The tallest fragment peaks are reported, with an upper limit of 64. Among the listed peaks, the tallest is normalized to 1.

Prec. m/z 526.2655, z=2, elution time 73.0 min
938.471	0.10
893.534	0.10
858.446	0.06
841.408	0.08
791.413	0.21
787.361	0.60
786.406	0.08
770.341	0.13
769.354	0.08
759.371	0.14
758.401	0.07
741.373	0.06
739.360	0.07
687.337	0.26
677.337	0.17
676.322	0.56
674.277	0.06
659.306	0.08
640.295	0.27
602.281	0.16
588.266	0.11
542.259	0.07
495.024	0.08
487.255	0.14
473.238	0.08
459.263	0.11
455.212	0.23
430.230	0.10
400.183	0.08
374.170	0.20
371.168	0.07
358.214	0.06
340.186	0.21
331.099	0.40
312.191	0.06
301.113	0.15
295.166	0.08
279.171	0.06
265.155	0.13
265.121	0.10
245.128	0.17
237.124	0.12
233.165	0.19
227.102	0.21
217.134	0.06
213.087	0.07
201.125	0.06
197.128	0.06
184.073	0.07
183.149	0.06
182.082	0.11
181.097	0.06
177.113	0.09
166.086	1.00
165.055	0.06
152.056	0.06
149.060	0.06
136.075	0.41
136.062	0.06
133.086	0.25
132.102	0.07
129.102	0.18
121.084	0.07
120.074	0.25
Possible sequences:
1. FPEIDGQVF: probable
Chemical formula: C50H70N10O15
Monoisotopic mass: 1050.5022 Da
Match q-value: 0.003
Precursor neutral mass: 1050.516 Da
Order not shown by the fragments: F1-P2
Assignments:
166.086 y1 +F
265.155 y2 +V
245.128 b2 +FP
374.170 b3 +E
487.255 b4 +I
602.281 b5 +D
659.306 b6 +G
787.361 b7 +Q
769.354 b7-18
770.341 b7-17
217.134 a2
459.263 a4
759.371 a7
301.113 DGQ internal
340.186 PEI internal
400.183 DGQV internal
455.212 PEID internal
640.295 PEIDGQ internal

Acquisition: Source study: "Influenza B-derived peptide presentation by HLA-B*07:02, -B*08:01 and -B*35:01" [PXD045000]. This sample is of Homo sapiens origin. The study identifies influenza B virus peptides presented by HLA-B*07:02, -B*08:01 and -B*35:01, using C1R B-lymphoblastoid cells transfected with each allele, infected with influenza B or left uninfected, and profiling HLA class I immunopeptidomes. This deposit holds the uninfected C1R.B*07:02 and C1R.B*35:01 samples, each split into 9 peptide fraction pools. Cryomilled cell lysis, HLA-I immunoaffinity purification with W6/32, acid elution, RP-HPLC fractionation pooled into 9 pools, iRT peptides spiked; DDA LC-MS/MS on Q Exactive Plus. Recorded for this sample: strain: C1R.B*35:01; material: B-lymphoblastoid cells; genotype: transfected with HLA-B*35:01; treatment: uninfected; extract: HLA class I peptides immunopurified with W6/32 antibody; fraction: pool 8. No protease digestion was performed before the peptides were measured.